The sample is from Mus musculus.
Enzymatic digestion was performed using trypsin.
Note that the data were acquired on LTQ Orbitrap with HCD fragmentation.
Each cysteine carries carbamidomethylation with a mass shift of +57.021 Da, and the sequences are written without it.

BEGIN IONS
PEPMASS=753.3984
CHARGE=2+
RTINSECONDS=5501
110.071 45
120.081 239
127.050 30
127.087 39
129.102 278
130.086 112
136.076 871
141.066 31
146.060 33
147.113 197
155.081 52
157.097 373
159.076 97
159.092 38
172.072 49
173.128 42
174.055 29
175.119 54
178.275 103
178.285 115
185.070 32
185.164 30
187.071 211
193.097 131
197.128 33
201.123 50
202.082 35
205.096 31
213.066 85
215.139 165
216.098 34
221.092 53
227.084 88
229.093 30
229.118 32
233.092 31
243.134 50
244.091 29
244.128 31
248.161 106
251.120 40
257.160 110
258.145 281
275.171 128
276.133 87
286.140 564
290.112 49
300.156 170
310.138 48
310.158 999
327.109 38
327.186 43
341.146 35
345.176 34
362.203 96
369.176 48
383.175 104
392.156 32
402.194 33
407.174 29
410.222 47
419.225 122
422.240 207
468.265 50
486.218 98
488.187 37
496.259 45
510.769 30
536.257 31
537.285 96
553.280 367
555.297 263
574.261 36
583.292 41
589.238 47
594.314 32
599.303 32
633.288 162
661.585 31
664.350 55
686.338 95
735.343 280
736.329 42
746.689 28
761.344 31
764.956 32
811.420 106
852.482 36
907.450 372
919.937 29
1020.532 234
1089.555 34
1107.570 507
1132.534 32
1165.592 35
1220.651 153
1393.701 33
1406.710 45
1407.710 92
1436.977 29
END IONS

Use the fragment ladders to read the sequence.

At charge 2+, a precursor m/z of 753.3984 gives a neutral mass of 1504.782 Da.

Start at 19.018 (water plus a proton) and follow the y series from the C-terminus:
y1 147.113: +128.095 = K
y2 275.171: +128.058 = Q
y3 422.240: +147.069 = F
y4 553.280: +131.040 = M
y5 907.450: +354.170 = K(+226.08)
y6 1020.532: +113.082 = L/I
y7 1107.570: +87.038 = S
y8 1220.651: +113.081 = L/I
y10 1406.710: +186.059 = a gap consistent with A + D, or E + G
From the last y ion to the whole peptide (MH+): 99.08 = V

Take a proton (1.007) as the start and read the b series from the N-terminus:
b ion 157.097: +156.090 = a gap consistent with R, or G + V
b ion 286.140: +129.043 = E

From b 157.097, y 1406.710 and the neutral mass: 57.01 = G

The match is the peptide VGELSLK(+226.08)MFQK. Its calculated mass is 1504.778 Da. Note that the steps do not separate L from I.

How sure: 90%
Ion assignments: 147.113 y1, 275.171 y2, 422.240 y3, 553.280 y4, 907.450 y5, 1020.532 y6, 510.769 y6^2, 1107.570 y7, 1220.651 y8, 1406.710 y10, 157.097 b2, 286.140 b3, 130.086 y1-NH3, 257.160 y2-H2O, 536.257 y4-NH3, 1089.555 y7-H2O, 129.102 a2, 258.145 a3, 300.156 internal-GEL, 407.174 internal-MFQ, 537.285 internal-SLK(+226.08)-H2O, 555.297 internal-SLK(+226.08), 599.303 internal-LK(+226.08)M, 633.288 internal-K(+226.08)MF, 686.338 internal-SLK(+226.08)M, 761.344 internal-K(+226.08)MFQ, 120.081 immonium F